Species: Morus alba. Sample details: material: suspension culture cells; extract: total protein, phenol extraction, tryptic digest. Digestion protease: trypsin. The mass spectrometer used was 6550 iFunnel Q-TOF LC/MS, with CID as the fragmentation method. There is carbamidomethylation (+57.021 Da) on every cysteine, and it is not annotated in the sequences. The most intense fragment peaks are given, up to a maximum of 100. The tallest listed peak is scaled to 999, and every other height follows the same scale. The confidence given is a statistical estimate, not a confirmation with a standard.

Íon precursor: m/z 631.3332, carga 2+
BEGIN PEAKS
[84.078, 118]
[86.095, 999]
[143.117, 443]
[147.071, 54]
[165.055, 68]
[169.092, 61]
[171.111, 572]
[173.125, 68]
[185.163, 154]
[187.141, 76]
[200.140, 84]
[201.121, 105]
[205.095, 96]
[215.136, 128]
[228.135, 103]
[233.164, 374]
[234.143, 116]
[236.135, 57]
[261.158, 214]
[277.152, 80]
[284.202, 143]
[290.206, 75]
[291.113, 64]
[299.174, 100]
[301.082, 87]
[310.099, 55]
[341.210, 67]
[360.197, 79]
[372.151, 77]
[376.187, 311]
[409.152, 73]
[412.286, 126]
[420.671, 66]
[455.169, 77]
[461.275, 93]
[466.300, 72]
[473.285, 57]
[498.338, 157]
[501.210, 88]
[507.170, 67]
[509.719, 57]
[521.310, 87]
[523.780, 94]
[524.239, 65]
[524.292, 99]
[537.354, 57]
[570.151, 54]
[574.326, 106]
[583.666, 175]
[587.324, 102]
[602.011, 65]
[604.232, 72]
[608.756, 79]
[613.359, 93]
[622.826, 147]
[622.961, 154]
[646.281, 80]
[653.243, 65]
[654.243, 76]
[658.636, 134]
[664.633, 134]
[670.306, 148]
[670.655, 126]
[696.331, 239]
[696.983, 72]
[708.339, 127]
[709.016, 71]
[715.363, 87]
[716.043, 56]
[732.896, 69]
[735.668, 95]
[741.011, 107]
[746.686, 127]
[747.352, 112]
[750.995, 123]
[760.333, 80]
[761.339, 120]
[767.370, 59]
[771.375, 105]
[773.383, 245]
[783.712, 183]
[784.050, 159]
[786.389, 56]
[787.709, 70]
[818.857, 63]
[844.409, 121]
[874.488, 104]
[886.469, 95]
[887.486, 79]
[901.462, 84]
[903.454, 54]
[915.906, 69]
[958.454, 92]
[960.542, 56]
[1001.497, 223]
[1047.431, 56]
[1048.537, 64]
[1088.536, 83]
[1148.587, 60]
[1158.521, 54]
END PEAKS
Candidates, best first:
1. IFDLGENLGQR - firm
Formula: C55H88N16O18
Monoisotopic mass: 1260.6463 Da
Explained intensity: 23%
Bonds covered: 6 of 10
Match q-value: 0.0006
Ion assignments:
86.095,imm. L/I
233.164,a2
261.158,b2
360.197,y3
376.187,b3
473.285,y4
587.324,y5
773.383,y7
886.469,y8
1001.497,y9